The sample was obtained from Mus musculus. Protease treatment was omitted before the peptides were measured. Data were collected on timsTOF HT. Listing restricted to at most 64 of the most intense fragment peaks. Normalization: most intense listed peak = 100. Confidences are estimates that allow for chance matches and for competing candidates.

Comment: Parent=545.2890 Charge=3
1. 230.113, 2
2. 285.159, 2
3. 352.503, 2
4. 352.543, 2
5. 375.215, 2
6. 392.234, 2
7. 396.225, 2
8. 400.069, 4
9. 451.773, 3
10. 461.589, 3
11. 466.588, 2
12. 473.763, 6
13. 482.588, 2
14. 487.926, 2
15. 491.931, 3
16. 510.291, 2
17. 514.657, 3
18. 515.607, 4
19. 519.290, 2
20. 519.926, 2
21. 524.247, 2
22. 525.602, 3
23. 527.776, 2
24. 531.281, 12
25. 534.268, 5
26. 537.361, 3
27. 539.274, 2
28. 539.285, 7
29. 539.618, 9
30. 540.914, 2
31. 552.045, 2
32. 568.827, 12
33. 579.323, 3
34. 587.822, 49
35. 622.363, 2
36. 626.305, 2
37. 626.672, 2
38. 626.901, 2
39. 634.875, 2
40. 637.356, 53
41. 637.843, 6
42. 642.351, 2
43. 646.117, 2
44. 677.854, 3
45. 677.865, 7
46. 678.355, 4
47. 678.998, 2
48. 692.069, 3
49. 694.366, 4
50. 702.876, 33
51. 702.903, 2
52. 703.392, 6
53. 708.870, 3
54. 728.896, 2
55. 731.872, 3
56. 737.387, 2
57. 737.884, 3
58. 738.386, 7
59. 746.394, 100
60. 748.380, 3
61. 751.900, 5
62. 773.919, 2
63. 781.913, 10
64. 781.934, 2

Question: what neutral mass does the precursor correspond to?
1632.845 Da = 3 × (m/z − 1.00728).

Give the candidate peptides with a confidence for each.
AASMVLDYTTRRIH
P(correct): 0.99

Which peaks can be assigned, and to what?
392.234 [y6(2+)]; 473.763 [y7(2+)]; 531.281 [y8(2+)]; 587.822 [y9(2+)]; 637.356 [y10(2+)]; 702.876 [y11(2+)]; 746.394 [y12(2+)]; 781.913 [y13(2+)]; 230.113 [b3]; 694.366 [y11-17(2+)]; 737.387 [y12-18(2+)]; 737.884 [y12-17(2+)]; 539.285 [p-18(3+)]; 539.618 [p-17(3+)]

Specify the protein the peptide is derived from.
Bifunctional UDP-N-acetylglucosamine 2-epimerase/N-acetylmannosamine kinase (Gne, Q91WG8), residues 709 to 722.

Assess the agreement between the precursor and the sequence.
The m/z calculates to 545.2875, so the error is +2.8 ppm.

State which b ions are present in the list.
b3.

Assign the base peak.
The identity of the m/z 746.394 peak is y12(2+): the last 12 residues (SMVLDYTTRRIH), charge 2+.